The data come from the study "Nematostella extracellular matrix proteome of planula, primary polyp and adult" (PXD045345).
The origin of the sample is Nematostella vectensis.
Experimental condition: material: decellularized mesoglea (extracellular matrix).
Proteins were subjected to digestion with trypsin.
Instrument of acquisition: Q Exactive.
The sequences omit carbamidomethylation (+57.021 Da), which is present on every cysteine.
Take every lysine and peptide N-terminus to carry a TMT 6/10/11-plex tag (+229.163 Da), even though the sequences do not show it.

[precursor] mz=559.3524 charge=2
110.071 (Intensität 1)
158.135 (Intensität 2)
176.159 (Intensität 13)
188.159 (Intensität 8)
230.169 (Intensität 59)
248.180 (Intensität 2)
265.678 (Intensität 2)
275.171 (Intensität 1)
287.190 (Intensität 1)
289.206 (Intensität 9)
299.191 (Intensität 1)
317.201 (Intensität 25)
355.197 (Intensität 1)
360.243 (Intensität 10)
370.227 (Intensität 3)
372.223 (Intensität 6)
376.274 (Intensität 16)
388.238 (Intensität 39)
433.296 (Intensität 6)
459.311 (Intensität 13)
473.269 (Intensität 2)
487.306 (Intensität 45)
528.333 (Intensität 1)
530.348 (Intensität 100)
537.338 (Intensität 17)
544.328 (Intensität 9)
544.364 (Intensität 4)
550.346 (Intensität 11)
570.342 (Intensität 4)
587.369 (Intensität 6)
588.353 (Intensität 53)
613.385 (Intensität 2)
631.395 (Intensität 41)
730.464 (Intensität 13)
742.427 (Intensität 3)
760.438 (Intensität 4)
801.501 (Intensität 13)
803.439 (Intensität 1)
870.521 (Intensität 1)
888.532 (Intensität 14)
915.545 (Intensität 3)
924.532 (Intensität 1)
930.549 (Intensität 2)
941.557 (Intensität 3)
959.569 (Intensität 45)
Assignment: SAVTPGK
Certainty: 0.99
Next best: none
Mods: only the fixed ones
Calculated monoisotopic mass: 1116.6909 Da
Precursor mass error: -0.5 ppm
Backbone bonds with an ion: 6 of 6
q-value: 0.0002
Taxon: Nematostella vectensis
Neutral mass: 1116.690 Da
Order not shown by the fragments: none
Peak labels:
- 230.169: intact tag
- 289.206: a1
- 317.201: b1
- 355.197: int(VTPG)
- 360.243: a2
- 370.227: b2-H2O
- 376.274: y1
- 388.238: b2
- 433.296: y2
- 459.311: a3
- 487.306: b3
- 530.348: y3
- 550.346: precursor-H2O++
- 570.342: b4-H2O
- 588.353: b4
- 613.385: y4-H2O
- 631.395: y4
- 730.464: y5
- 742.427: b6
- 801.501: y6